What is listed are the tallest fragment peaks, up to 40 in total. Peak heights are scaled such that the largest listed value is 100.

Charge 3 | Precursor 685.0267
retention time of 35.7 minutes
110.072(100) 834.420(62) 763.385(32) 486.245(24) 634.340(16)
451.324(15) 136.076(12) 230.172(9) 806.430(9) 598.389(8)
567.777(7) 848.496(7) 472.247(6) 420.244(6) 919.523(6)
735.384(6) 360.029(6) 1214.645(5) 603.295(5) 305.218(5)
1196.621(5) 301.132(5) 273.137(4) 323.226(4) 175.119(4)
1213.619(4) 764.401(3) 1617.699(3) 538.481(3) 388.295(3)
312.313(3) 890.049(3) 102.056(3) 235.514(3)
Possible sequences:
- [TMTpro]-DVDEAHYAYSFK[TMTpro] | very strong, 99%
Chemical formula: C82[13C]14H139N17[15N]4O28; Calculated mass: 2052.0450 Da; Cleavages seen: 9 of 11; From protein: Transcription elongation factor SPT6 (Supt6h, Q62383); Position in protein: 627-638; Taxon: Mus musculus; Residues the ladder does not order: V2-D3, Y9-S10
Peak identities:
110.072(100) [imm H] 834.420(62) [b5] 763.385(32) [b4] 486.245(24) [b6^2+] 634.340(16) [b3]
451.324(15) [y1] 136.076(12) [imm Y] 230.172(9) [?] 806.430(9) [a5] 598.389(8) [y2]
567.777(7) [b7^2+] 848.496(7) [y4] 472.247(6) [?] 420.244(6) [b1] 919.523(6) [y5]
735.384(6) [a4] 360.029(6) [?] 1214.645(5) [?] 603.295(5) [b8^2+] 305.218(5) [cleaved tag]
1196.621(5) [?] 301.132(5) [int. HY] 273.137(4) [int. HY-CO] 323.226(4) [?] 175.119(4) [?]
1213.619(4) [?] 764.401(3) [?] 1617.699(3) [?] 538.481(3) [?] 388.295(3) [?]
312.313(3) [?] 890.049(3) [?] 102.056(3) [imm E] 235.514(3) [?]

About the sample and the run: Source organism: Mus musculus. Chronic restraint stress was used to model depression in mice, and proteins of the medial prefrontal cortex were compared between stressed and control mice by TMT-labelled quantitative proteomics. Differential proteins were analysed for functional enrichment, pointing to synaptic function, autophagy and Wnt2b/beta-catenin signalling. Experimental condition: material: medial prefrontal cortex. Enzymatic digestion was performed using trypsin. The peptides were measured on Orbitrap Fusion Lumos.